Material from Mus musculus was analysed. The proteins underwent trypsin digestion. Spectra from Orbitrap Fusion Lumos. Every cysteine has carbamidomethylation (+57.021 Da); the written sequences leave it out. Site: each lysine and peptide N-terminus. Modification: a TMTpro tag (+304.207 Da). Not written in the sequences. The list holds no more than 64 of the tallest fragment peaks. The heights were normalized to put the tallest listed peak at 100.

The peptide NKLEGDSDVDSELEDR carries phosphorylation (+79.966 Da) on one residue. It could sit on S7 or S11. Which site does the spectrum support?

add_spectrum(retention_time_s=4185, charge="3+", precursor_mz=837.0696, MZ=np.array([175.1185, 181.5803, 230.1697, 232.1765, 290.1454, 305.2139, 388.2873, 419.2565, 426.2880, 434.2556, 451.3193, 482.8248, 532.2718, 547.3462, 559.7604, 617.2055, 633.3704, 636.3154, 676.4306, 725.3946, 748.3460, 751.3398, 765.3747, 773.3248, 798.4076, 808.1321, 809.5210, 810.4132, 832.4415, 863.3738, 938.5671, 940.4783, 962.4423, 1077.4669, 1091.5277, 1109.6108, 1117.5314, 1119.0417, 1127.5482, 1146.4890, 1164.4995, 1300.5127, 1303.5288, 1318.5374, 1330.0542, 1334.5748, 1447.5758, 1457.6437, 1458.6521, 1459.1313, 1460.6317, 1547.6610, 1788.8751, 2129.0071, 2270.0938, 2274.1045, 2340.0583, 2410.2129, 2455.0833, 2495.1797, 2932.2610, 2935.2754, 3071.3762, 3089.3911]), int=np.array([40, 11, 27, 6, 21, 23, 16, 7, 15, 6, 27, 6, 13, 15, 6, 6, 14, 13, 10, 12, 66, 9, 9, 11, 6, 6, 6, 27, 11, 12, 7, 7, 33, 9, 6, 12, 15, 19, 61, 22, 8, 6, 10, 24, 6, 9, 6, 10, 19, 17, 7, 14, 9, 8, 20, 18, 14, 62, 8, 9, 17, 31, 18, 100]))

The site of modification is S7; the peptide is NKLEGDS(ph)DVDSELEDR. S7, not S11, is consistent with y6 at 748.3460, y7 at 863.3738 and y8 at 962.4423.

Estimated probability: 0.99
Fragment matches: 175.1185 -> y1 | 290.1454 -> y2 | 305.2139 -> cleaved tag | 419.2565 -> b1 | 482.8248 -> b3(2+) | 532.2718 -> y4 | 547.3462 -> b4(2+) | 633.3704 -> b6(2+) | 725.3946 -> b8-H3PO4(2+) | 748.3460 -> y6 | 765.3747 -> b8-H2O(2+) | 832.4415 -> b10-H3PO4(2+) | 863.3738 -> y7 | 940.4783 -> b12-H3PO4(2+) | 962.4423 -> y8 | 1077.4669 -> y9 | 1146.4890 -> y10-H3PO4 | 1318.5374 -> y12-H3PO4 | 1447.5758 -> y13-H3PO4